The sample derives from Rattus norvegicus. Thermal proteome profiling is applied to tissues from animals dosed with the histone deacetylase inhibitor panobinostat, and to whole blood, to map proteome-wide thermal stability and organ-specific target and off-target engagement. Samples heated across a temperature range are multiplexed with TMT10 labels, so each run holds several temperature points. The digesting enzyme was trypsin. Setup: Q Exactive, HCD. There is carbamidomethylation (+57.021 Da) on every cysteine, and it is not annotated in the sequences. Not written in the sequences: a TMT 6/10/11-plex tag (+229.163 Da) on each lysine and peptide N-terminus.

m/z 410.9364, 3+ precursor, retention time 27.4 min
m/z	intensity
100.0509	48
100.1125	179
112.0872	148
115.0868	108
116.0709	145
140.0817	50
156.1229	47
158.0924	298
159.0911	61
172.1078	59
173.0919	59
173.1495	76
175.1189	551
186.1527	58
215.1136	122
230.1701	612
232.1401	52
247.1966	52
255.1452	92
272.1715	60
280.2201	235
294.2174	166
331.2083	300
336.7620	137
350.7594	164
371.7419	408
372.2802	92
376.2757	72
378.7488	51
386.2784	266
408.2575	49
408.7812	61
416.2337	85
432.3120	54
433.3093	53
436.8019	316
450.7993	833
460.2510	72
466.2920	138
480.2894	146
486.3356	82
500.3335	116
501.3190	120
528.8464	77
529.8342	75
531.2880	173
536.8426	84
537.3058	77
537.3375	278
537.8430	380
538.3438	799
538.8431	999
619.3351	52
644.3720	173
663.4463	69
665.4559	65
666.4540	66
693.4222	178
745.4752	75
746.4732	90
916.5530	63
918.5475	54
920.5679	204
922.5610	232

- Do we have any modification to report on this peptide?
  No modifications to list.

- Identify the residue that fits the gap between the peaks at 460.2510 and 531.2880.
  They sit 71.0370 apart, and that matches alanine (A) (residue mass 71.0371).

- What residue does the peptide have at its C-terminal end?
  It is arginine (R).

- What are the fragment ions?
  175.1189 (y1), 232.1401 (y2), 331.2083 (y3), 460.2510 (y4), 531.2880 (y5), 644.3720 (y6), 294.2174 (b1 2+), 350.7594 (b2 2+), 386.2784 (b3 2+), 450.7993 (b4 2+), 500.3335 (b5 2+), 528.8464 (b6 2+), 158.0924 (y1-NH3), 215.1136 (y2-NH3), 112.0872 (imm R-NH3), 230.1701 (intact tag)

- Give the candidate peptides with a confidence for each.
  KLAEVGR
Est. probability: 0.99

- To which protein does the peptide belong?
  Integrin alpha-IIb (Itga2b, A0A8I6GGN2), residues 351 to 357 (other genes whose proteins hold it: 1).